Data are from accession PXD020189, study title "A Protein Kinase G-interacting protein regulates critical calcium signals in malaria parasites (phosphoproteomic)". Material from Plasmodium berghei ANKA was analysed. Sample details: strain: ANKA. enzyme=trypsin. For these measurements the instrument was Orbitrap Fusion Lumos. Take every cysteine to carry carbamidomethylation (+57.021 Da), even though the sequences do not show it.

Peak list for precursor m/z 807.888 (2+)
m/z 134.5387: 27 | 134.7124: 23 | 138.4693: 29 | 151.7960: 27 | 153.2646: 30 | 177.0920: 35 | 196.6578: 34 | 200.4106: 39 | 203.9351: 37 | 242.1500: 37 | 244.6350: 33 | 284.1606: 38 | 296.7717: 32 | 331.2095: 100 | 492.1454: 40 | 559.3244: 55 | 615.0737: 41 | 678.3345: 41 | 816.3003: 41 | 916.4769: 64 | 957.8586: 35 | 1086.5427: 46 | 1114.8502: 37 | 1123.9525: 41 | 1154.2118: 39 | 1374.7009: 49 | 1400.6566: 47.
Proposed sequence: LTSYSM[Oxidation]DEIIDGVR 90%
Mods: oxidation on M6
Chemical formula: C68H111N17O26S
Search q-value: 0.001
From protein: DNA polymerase (PBANKA_0613200, A0A509AH41)
Protein's organism: Plasmodium berghei
Precursor neutral mass: 1613.761 Da
Residues whose order the peaks leave open: L1-T2, S3-M6, D7-I9, I10-D11, G12-R14
Peak labels: 331.2095 -> y3 | 916.4769 -> y8 | 559.3244 -> y5 | 1400.6566 -> y12 | 1086.5427 -> y10-CH4SO | 284.1606 -> b3-H2O